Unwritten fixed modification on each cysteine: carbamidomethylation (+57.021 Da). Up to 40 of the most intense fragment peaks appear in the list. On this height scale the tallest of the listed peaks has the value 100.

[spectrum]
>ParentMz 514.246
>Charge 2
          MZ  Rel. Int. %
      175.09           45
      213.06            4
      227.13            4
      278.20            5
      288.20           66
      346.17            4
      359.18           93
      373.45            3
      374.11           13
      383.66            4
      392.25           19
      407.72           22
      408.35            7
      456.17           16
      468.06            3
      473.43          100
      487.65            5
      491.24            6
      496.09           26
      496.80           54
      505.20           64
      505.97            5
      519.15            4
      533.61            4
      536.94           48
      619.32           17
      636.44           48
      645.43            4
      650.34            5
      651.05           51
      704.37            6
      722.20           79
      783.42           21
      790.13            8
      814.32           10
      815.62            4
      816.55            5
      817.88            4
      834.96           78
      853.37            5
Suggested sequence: EDFYNALR (99%)
PTMs: none
Explained intensity: 61%
Observed mass: 1026.477 Da
Order taken from the database: E1-D2
Identified fragments: 473.43 y4, 359.18 y3, 722.20 b6-H2O, 288.20 y2, 505.20 p-H2O++, 636.44 y5, 175.09 y1, 783.42 y6, 392.25 b3 or y6++, 619.32 y5-NH3, 456.17 y4-NH3, 374.11 b3-H2O, 853.37 b7, 227.13 b2-H2O

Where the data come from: This sample is of Oryza sativa origin. Conditions of this sample: material: undifferentiated cultured cells; extract: tryptic digest; fraction: SCX fraction 2. Peptides were produced with trypsin as the protease. MS used: LTQ Orbitrap. MS2 resolution: low (0.5 m/z tolerance).